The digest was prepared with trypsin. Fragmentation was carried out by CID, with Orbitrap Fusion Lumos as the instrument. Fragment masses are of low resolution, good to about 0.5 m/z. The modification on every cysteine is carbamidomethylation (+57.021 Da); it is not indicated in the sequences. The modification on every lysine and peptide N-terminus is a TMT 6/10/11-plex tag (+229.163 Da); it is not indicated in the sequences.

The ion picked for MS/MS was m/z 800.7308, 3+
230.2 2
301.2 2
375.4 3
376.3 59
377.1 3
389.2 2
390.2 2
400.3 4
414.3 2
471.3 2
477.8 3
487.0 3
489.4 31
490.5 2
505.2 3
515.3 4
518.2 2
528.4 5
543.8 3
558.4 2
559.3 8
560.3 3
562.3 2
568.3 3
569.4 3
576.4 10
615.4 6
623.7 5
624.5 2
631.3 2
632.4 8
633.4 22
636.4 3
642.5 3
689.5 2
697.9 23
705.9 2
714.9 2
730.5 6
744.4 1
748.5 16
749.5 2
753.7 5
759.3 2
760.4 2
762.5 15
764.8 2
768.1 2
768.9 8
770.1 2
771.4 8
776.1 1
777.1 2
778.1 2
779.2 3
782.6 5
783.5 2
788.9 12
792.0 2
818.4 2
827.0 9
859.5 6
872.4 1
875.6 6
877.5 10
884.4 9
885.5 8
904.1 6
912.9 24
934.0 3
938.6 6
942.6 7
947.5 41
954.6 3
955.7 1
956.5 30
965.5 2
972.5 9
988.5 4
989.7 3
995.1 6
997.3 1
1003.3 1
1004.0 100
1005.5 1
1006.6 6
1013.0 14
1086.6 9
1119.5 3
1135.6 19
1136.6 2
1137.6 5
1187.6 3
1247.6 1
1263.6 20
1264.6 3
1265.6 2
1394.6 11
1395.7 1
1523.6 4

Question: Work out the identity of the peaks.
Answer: y1+ 376.3; y2+ 489.4; y3+ 576.4; y4+ 633.4; y5+ 748.5; y6+ 877.5; y7+ 1006.6; y8+ 1137.6; y8++ 569.4; y10++ 714.9; b1+ 301.2; b2+ 400.3; b3+ 528.4; b4+ 642.5; b5+ 771.4; b7+ 972.5; b8+ 1135.6; b8++ 568.3; b9+ 1263.6; b9++ 632.4; b10+ 1394.6; b10++ 697.9; b11+ 1523.6; b11++ 762.5; b12++ 827.0; b13++ 884.4; b14++ 912.9; b15++ 956.5; b16++ 1013.0; y2-H2O+ 471.3; y4-H2O+ 615.4; y5-H2O+ 730.5; y6-H2O+ 859.5; y7-H2O+ 988.5; y8-H2O+ 1119.5; b7-H2O+ 954.6; b15-H2O++ 947.5; b16-H2O++ 1004.0; y3-NH3+ or b8-H2O++ 559.3; y1+ isotope 377.1; y2+ isotope 490.5; y5+ isotope 749.5; b7-H2O+ isotope 955.7; b8+ isotope 1136.6; b9+ isotope 1264.6; b10+ isotope 1395.7

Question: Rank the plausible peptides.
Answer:
  AVQNENSYQMEEDGSLK (very high)